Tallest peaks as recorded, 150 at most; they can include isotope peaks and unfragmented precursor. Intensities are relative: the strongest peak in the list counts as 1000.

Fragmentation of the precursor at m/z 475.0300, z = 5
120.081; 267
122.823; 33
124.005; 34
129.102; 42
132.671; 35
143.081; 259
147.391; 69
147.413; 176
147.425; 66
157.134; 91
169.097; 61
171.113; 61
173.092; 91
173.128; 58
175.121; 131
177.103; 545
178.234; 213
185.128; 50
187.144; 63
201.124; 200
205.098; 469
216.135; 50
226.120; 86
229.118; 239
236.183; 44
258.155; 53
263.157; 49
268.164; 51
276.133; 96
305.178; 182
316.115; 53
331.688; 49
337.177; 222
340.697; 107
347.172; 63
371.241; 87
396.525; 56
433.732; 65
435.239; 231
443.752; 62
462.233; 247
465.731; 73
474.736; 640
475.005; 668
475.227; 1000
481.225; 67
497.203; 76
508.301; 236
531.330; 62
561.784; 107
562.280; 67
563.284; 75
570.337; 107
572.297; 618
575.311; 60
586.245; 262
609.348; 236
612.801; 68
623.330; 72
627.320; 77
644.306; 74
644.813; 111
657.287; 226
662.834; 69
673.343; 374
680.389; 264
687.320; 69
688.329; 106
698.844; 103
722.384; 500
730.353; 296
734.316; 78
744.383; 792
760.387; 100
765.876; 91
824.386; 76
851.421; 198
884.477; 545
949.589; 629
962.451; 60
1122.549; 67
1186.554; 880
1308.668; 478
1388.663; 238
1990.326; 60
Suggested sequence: QDEAAAALAAATTPQHHHVM(ox)ER (confidence 0.99)
PTMs: oxidation on M20; Formula: C98H155N33O34S; Precursor error: +0.1 ppm; Intensity explained: 23%; Bond coverage: 11 of 21; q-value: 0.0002; Organism: Trichoplusia ni
What each peak is: y1 = 175.121, y5 = 687.320, y6 = 824.386, y7++ = 481.225, y9 = 1186.554, y10++ = 644.306, y11 = 1388.663, y12++ = 730.353, y13++ = 765.876, y15+++ = 572.297, b6 = 586.245, b7 = 657.287, y5-CH4SO = 623.330, y6-CH4SO = 760.387, b5-H2O = 497.203, parent-CH4SO^5 = 462.233, int DEA = 316.115, y10++ iso1 = 644.813

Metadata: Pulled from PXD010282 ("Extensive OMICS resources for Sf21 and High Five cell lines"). Species in the dataset: Spodoptera frugiperda and Trichoplusia ni. The sample: strain: High Five; material: cells; extract: tryptic peptides, high pH reversed-phase prefractionated; method: MaxQuant Andromeda peak list, HCD FTMS. The digesting enzyme was trypsin. Fragment m/z values are singly charged equivalents where a charge could be assigned, and as recorded otherwise.